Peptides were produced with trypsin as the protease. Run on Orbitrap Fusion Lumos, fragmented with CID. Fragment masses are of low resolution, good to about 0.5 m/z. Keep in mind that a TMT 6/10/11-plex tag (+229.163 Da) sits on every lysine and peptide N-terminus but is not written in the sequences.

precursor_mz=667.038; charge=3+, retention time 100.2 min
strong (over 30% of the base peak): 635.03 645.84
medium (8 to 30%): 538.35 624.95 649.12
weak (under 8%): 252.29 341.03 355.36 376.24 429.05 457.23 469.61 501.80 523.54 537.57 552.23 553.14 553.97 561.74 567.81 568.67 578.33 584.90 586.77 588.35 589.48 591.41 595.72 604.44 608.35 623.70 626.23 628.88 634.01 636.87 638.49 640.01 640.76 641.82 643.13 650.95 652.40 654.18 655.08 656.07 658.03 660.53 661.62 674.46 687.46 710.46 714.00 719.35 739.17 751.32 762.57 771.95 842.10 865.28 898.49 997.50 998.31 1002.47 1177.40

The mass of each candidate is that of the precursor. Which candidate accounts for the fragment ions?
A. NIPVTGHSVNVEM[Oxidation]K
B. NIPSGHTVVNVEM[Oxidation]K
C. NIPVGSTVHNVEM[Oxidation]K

C fits best. In terms of matched b and y ions, the counts are 13 for A, 14 for B and 18 for C.

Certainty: 99%
Explained peaks: {"b2": 457.23, "b9++": 567.81, "b10++": 624.95, "y9++": 645.84, "y3": 652.40, "y4": 751.32, "y12++": 771.95, "b7": 898.49, "b8": 997.50, "b8 iso1": 998.31, "y6": 1002.47}